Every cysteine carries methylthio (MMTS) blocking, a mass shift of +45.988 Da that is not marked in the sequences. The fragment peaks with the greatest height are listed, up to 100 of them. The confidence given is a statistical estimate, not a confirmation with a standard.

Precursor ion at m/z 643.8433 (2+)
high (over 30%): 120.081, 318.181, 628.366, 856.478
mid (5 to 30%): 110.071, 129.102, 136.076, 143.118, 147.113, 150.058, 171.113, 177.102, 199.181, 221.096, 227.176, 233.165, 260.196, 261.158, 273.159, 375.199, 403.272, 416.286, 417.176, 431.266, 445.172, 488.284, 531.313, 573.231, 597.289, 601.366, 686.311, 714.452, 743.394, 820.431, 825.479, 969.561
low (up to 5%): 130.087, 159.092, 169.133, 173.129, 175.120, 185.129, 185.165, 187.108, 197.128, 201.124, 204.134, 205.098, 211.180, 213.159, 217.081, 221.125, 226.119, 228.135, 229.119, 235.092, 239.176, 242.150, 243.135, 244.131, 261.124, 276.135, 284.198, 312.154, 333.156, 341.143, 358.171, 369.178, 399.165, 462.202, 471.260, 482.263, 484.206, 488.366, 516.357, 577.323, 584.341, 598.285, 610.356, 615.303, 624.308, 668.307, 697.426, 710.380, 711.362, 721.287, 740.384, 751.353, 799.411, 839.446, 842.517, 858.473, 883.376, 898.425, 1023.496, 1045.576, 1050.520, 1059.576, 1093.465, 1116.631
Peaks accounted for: 147.113 -> y1 +K, 261.158 -> y2 +N, 375.199 -> y3 +N, 488.284 -> y4 +L, 601.366 -> y5 +L, 714.452 -> y6 +L, 842.517 -> y7 +Q, 445.172 -> b4, 573.231 -> b5 +Q, 686.311 -> b6 +L, 799.411 -> b7 +L, 129.102 -> y1-H2O, 130.087 -> y1-NH3, 244.131 -> y2-NH3, 358.171 -> y3-NH3, 471.260 -> y4-NH3, 584.341 -> y5-NH3, 697.426 -> y6-NH3, 825.479 -> y7-NH3, 668.307 -> b6-H2O, 417.176 -> a4, 333.156 -> GFQ internal, 462.202 -> EGFQ internal, 120.081 -> F immonium
Putative peptide: [Gln->pyro-Glu]-QEGFQLLLNNK
Reliability: confident, 99%
Other candidates: -
PTMs: cyclisation to pyroglutamate on the N-terminus
Theoretical neutral mass: 1285.6667 Da
Error: +4.2 ppm
Bonds covered: 7 of 10
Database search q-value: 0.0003
Protein: Regulator of microtubule dynamics protein 3 (Rmdn3, Q66H15)
Protein positions: 258-268
Precursor neutral mass: 1285.672 Da
Residues whose order the peaks leave open: Q1-F4

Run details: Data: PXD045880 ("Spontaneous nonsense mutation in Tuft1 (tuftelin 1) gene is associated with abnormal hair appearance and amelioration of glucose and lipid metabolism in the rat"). Species: Rattus norvegicus. Recorded for this sample: strain: BXH6 recombinant inbred; material: liver; genotype: Tuft1 nonsense mutant. The enzyme used for digestion was trypsin. Acquired on Orbitrap Exploris 480 with HCD.